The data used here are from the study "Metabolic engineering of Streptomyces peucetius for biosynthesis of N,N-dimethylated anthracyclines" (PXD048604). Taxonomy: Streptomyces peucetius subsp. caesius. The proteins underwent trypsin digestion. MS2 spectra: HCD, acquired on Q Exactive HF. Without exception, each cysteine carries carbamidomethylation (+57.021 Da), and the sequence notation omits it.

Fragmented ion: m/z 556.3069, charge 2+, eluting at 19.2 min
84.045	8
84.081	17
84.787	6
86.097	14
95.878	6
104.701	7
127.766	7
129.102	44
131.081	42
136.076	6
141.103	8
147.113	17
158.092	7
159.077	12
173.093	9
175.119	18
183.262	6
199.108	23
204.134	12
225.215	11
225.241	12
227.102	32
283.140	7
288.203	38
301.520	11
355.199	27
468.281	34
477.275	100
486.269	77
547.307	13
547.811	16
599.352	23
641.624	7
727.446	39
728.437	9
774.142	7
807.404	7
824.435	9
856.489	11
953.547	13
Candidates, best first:
1) SAPEKIPNAGK (confidence 0.90)
Share of listed intensity explained: 75%
Neutral mass: 1110.599 Da
Fragment ions:
* 84.05 = immonium E-18
* 84.08 = immonium K-17
* 86.10 = immonium L/I
* 129.10 = y1-18
* 131.08 = a2
* 147.11 = y1
* 159.08 = b2
* 199.11 = int(PE-28)
* 204.13 = y2
* 227.10 = int(PE)
* 283.14 = int(PNA)
* 355.20 = int(PEK)
* 468.28 = int(PEKI)
* 477.28 = y9^2
* 486.27 = y5
* 547.31 = parent-18^2
* 547.81 = parent-18^2 isotope
* 599.35 = y6
* 727.45 = y7
* 856.49 = y8
* 953.55 = y9